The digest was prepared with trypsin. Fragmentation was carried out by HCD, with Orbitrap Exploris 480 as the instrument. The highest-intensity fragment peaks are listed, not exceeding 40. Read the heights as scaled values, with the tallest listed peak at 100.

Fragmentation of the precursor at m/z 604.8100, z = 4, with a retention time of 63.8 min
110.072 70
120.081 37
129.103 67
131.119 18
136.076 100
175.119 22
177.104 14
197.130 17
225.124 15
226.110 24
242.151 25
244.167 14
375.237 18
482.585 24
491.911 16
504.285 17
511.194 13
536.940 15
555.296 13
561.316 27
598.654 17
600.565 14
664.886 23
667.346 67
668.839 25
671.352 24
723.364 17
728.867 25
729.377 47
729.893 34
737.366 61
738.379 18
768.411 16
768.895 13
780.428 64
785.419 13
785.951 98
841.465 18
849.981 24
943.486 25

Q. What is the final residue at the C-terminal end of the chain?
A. Arginine (R)

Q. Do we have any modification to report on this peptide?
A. Yes, the peptide carries cyclisation to pyroglutamate on the N-terminus.

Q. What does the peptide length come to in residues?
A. It contains 19 residues.

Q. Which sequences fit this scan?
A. (-17.03)-QFHDNKKEVLNHYLYEISR (confident, 99%)

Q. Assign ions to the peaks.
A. 110.072 H immonium, 120.081 F immonium, 136.076 Y immonium, 175.119 y1, 375.237 y3, 491.911 b12³⁺, 504.285 y4, 511.194 b4, 555.296 y13³⁺, 667.346 y5, 668.839 b11²⁺, 737.366 b12²⁺, 768.411 y12²⁺, 780.428 y6, 943.486 y7

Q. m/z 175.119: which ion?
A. m/z 175.119 corresponds to y1, i.e. the last residue (R), charge 1+.

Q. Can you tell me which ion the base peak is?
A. Assignment for m/z 136.076: Y immonium, i.e. the immonium ion of tyrosine.